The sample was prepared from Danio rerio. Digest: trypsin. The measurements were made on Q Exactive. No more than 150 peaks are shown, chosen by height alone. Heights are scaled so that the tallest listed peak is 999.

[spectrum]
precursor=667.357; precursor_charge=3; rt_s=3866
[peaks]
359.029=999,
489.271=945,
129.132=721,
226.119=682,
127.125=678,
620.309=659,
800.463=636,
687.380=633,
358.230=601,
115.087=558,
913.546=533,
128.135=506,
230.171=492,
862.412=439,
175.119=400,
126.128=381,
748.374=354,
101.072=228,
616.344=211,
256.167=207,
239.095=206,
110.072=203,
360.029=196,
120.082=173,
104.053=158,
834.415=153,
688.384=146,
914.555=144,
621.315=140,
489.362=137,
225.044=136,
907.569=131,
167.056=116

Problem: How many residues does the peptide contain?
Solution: The peptide is 15 residues long.

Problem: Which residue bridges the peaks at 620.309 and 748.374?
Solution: A gap of 128.065 fits glutamine (Q), residue mass 128.059.

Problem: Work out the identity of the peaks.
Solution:
- y1, 175.119
- y5, 616.344
- y6, 687.380
- y7, 800.463
- y8, 913.546
- b1, 358.230
- b2, 489.271
- b3, 620.309
- b4, 748.374
- b5, 862.412
- a5, 834.415
- int(PQ), 226.119
- int(LAA), 256.167
- imm(Q), 101.072
- imm(M), 104.053
- intact tag, 230.171
- reporter ion, 126.128
- reporter ion, 127.125
- reporter ion, 128.135
- reporter ion, 129.132
- b3 M+1, 621.315
- y6 M+1, 688.384
- y8 M+1, 914.555

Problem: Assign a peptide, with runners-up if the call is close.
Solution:
- (tmt)-QMMQNPQILAALQER: confident

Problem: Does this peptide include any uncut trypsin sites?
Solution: It has none.

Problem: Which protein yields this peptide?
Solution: Nucleosome assembly protein 1-like 1 isoform X1 (nap1l1, A0A8M2BJ06), residues 40 to 54; number of other genes with the same peptide: 1.

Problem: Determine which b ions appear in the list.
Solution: b1, b2, b3, b4 and b5.